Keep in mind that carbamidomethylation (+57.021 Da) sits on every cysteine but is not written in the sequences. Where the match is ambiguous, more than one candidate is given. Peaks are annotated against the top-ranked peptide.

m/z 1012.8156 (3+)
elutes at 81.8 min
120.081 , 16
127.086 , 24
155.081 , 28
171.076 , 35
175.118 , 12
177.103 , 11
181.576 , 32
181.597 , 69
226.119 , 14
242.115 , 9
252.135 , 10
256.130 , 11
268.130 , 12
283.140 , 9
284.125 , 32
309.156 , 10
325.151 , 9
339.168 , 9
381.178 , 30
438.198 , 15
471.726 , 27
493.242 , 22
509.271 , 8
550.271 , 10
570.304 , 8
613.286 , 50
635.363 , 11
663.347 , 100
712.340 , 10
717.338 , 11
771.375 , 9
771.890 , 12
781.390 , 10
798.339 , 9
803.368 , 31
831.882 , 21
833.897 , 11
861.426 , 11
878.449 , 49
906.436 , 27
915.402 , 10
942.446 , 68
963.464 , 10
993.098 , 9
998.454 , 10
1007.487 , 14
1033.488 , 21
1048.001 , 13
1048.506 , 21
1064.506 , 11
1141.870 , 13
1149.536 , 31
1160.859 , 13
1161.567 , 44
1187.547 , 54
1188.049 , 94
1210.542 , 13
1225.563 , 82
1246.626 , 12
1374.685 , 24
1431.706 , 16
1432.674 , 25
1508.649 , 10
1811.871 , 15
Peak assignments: no assignments
Likeliest peptide: none found

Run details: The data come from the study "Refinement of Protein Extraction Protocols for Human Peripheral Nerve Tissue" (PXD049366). Sample origin: Homo sapiens. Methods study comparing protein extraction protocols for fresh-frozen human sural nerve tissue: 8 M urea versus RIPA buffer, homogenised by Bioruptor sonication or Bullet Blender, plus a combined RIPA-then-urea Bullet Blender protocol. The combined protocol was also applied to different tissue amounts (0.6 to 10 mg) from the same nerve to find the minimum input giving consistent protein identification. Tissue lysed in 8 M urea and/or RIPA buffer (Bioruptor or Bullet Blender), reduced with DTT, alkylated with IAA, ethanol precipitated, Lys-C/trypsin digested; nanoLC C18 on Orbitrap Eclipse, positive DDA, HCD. Peptides were produced with trypsin as the protease. Peptides were fragmented with HCD and the spectra were recorded on Orbitrap Eclipse.